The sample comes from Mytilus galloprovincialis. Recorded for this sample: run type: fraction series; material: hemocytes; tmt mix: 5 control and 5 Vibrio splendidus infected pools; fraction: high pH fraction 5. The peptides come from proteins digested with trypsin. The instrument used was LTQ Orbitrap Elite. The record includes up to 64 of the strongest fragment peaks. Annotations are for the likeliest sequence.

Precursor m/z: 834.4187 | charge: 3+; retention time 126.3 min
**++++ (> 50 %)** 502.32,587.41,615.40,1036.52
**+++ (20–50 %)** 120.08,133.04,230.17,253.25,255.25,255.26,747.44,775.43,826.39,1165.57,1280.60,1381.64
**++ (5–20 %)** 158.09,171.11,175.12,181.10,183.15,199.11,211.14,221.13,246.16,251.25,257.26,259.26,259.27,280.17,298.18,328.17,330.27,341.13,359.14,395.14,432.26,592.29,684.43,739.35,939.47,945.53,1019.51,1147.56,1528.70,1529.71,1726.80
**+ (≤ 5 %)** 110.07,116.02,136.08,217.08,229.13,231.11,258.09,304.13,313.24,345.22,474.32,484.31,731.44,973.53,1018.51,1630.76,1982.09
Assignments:
  175.12 y1+
  246.16 y2+
  345.22 y3+
  432.26 y4+
  592.29 y5+
  739.35 y6+
  826.39 y7+
  939.47 y8+
  1036.52 y9+
  1165.57 y10+
  1280.60 y11+
  1381.64 y12+
  1528.70 y13+
  1726.80 y15+
  502.32 b3+
  615.40 b4+
  775.43 b5+
  973.53 b7+
  158.09 y1-NH3+
  229.13 y2-NH3+
  1018.51 y9-H2O+
  1019.51 y9-NH3+
  1147.56 y10-H2O+
  484.31 b3-H2O+
  330.27 a1+
  474.32 a3+
  587.41 a4+
  747.44 a5+
  945.53 a7+
  171.11 int GI
  181.10 int PT-H2O
  183.15 int PL-CO
  199.11 int PT
  211.14 int PL
  217.08 int TD
  258.09 int C[+57.0215]P
  280.17 int PLS-H2O
  298.18 int PLS
  341.13 int C[+57.0215]PT-H2O
  359.14 int C[+57.0215]PT
  395.14 int SFC[+57.0215]
  120.08 Imm-F
  133.04 Imm-C(cam)
  230.17 tag ion
  1529.71 y13+ M+1
Peptide call: [+229.1629]-KSGIC[+57.0215]PTFTDEPLSFC[+57.0215]SVAR (50%) / K[+229.1629]SGIC[+57.0215]PTFTDEPLSFC[+57.0215]SVAR (50%)
The peaks do not settle the modification site.
Measured neutral mass: 2500.234 Da